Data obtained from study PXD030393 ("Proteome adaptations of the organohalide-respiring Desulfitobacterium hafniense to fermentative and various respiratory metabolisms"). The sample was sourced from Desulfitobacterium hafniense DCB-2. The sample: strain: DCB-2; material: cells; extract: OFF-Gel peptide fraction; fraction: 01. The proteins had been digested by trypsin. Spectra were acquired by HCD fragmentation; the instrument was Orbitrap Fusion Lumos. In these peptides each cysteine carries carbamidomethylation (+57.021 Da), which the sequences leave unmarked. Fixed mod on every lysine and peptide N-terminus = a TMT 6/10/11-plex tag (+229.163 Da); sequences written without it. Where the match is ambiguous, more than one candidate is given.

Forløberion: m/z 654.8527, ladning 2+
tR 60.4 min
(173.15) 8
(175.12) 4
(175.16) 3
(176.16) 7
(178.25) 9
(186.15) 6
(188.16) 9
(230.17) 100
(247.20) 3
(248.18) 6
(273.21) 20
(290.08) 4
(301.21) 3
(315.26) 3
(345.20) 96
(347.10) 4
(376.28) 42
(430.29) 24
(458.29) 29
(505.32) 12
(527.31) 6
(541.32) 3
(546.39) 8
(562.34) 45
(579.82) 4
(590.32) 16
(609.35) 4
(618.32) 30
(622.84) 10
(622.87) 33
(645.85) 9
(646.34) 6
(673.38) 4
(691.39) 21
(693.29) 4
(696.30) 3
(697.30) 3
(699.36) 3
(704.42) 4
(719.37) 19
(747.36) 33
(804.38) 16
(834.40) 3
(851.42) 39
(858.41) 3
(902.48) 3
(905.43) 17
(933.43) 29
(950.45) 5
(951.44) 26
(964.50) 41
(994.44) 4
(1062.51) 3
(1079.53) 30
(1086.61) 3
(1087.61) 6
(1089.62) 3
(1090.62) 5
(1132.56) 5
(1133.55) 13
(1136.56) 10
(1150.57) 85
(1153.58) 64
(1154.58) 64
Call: DICEGEK
Confidence: firm, 99%
Other candidates: none close
Monoisotopic mass: 1307.6797 Da; Precursor mass error: +8.5 ppm; Cleavages seen: 6 of 6; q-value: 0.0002; Protein: RQC P-site tRNA stabilizing factor (rqcP, B8FZC2); Location: 21-27; Precursor neutral mass: 1307.691 Da; Order not shown by the fragments: none
Annotated peaks: whole tag 230.17 | CE internal 290.08 | b1 345.20 | CEG internal 347.10 | y1 376.28 | a2 430.29 | b2 458.29 | y2 505.32 | y3 562.34 | a3 590.32 | b3 618.32 | parent-H2O++ 645.85 | parent-NH3++ 646.34 | y4-H2O 673.38 | y4 691.39 | a4 719.37 | b4 747.36 | b5 804.38 | y5-NH3 834.40 | y5 851.42 | a6 905.43 | b6 933.43 | y6 964.50